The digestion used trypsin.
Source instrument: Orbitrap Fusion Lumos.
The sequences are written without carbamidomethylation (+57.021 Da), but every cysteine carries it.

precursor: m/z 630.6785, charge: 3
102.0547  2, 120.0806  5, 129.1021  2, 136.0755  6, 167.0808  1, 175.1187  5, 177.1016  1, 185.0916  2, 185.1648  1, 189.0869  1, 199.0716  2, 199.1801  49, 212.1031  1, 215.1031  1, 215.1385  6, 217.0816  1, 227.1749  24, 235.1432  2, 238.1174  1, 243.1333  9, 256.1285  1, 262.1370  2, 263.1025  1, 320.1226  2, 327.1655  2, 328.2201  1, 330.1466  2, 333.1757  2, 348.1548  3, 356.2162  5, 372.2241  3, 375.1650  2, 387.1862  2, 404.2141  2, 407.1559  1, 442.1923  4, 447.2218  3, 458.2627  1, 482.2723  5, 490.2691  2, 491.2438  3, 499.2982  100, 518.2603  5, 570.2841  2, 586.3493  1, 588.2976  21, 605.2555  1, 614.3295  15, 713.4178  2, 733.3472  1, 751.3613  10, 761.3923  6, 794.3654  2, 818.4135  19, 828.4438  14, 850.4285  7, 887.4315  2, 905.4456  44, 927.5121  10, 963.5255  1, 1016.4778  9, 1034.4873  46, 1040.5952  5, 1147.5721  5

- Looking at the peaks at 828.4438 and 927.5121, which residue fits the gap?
  The peaks are 99.0683 apart, matching valine (V) with residue mass 99.0684.

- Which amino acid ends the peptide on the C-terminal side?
  Lysine [K].

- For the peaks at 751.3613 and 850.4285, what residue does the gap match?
  The peaks are 99.0672 apart, matching valine (V) with residue mass 99.0684.

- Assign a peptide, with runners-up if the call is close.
  - KVTEGVVDVIVYPSAADK (firm)

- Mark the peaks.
  imm. E (102.0547), y1-H2O (129.1021), imm. Y (136.0755), y2 (262.1370), y3 (333.1757), y4-NH3 (387.1862), y4 (404.2141), b4 (458.2627), y5 (491.2438), y6-H2O (570.2841), y6 (588.2976), b7 (713.4178), y7-H2O (733.3472), y7 (751.3613), b8 (828.4438), y8 (850.4285), b9 (927.5121), b10 (1040.5952)